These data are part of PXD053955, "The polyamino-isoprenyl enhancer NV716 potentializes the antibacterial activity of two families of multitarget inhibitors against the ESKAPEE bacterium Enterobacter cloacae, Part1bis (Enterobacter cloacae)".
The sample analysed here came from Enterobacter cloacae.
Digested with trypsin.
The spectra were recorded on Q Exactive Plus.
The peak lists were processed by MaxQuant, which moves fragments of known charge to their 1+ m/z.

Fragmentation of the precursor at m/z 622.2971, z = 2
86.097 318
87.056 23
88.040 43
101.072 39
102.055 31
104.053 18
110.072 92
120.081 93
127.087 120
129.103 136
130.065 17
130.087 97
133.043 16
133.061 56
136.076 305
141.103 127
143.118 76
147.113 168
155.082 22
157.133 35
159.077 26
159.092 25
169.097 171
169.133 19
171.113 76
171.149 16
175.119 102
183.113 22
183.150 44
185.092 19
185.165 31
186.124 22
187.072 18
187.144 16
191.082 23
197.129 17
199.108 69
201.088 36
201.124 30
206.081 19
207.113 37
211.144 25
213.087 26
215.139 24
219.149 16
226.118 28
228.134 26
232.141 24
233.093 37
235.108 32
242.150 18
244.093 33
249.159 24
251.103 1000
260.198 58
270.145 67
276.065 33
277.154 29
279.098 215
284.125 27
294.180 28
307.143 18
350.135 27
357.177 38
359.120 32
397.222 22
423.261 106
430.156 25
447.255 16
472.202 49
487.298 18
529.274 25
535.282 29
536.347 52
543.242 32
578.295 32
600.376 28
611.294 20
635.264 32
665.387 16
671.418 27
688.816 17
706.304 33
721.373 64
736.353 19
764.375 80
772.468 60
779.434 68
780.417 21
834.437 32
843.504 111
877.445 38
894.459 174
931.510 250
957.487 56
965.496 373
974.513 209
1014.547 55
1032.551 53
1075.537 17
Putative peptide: DYADNELYIK 99%
Mods: none; Formula: C56H82N12O20; Precursor mass error: +2.3 ppm; Matched intensity: 52%; Cleavages seen: 8 of 9; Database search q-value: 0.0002; Neutral mass: 1242.580 Da; Order taken from the database: D1-Y2
Annotated peaks: 147.113 [y1]; 260.198 [y2]; 423.261 [y3]; 536.347 [y4]; 665.387 [y5]; 779.434 [y6]; 894.459 [y7]; 965.496 [y8]; 279.098 [b2]; 350.135 [b3]; 129.103 [y1-H2O]; 130.087 [y1-NH3]; 88.040 [a1]; 251.103 [a2]; 159.077 [internal AD-CO]; 187.072 [internal AD]; 207.113 [internal YA-CO]; 235.108 [internal YA]; 244.093 [internal NE]; 249.159 [internal LY-CO]; 277.154 [internal LY]; 357.177 [internal NEL]; 359.120 [internal DNE]; 430.156 [internal ADNE]; 472.202 [internal DNEL]; 86.097 [imm(L/I)]; 87.056 [imm(N)]; 102.055 [imm(E)]; 136.076 [imm(Y)]